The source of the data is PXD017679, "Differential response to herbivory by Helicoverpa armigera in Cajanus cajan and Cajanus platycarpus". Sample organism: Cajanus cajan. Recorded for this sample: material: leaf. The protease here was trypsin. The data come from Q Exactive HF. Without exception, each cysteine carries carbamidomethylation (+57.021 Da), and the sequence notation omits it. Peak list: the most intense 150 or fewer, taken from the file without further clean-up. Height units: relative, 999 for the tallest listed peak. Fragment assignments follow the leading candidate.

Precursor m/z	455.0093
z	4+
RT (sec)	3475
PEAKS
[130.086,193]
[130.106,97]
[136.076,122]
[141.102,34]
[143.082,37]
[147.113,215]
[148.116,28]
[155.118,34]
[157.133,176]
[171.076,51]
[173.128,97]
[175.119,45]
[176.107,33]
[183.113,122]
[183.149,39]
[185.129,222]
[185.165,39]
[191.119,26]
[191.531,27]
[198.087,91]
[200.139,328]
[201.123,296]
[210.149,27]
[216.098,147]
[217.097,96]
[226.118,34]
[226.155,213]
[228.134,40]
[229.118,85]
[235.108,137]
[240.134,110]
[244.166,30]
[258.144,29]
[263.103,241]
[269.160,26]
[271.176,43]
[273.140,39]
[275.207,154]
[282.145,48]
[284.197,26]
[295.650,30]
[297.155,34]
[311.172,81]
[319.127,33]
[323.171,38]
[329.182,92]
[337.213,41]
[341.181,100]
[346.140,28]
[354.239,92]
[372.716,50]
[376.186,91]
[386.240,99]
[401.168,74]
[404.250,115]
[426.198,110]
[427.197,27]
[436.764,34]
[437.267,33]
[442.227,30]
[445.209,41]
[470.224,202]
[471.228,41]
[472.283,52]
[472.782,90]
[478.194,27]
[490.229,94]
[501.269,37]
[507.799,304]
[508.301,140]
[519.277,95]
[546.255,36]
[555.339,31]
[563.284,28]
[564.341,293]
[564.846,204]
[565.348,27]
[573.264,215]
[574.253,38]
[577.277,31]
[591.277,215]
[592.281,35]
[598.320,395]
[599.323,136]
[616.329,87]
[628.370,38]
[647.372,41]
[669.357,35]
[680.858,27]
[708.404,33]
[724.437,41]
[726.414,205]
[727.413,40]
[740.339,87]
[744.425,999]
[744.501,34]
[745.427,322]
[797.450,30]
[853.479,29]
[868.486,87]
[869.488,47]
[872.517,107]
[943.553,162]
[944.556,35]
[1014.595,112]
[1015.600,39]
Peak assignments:
mz,ion
130.086,y1-NH3+
143.082,AA internal
147.113,y1+
148.116,y1+ iso1
157.133,IA-CO internal
173.128,TV-CO internal
183.113,TV-H2O internal
185.129,IA internal
198.087,NT-H2O internal
200.139,AK internal
201.123,TV internal
216.098,NT internal
226.155,KP internal
228.134,LN internal
229.118,DL internal
235.108,a2+
240.134,EK-H2O internal
258.144,EK internal
263.103,b2+
271.176,AAK internal
275.207,y2+
284.197,VIA internal
311.172,LNT-H2O internal
329.182,LNT internal
341.181,PKD internal
372.716,y6++
376.186,b3+
386.240,y3-H2O+
404.250,y3+
436.764,y7++
437.267,y7++ iso1
470.224,PKDE internal
471.228,PKDE internal iso1
472.283,y8++
490.229,b4+
501.269,y4-H2O+
507.799,y9++
508.301,y9++ iso1
519.277,y4+
555.339,y10-H2O++
563.284,a5+
564.341,y10++
564.846,y10++ iso1
565.348,y10++ iso2
573.264,b5-H2O+
574.253,b5-NH3+
591.277,b5+
592.281,b5+ iso1
598.320,PKDEK internal
599.323,PKDEK internal iso1
647.372,y5+
726.414,y6-H2O+
727.413,y6-H2O+ iso1
744.425,y6+
745.427,y6+ iso1
872.517,y7+
943.553,y8+
944.556,y8+ iso1
1014.595,y9+
1015.600,y9+ iso1
Best candidate: FDLNTVIAAKPKDEKK
Reliability: very strong
Molecular formula: C82H137N21O25; Calculated monoisotopic mass: 1816.0094 Da; Mass error: -0.7 ppm; Cleavages seen: 14 of 15; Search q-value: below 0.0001; Protein match: 16 kDa subunit of oxygen evolving system of photosystem II (KK1_015520, A0A151SZ67); Organism: Cajanus cajan; Observed mass: 1816.008 Da; Order not fixed by the main ion series: F1-D2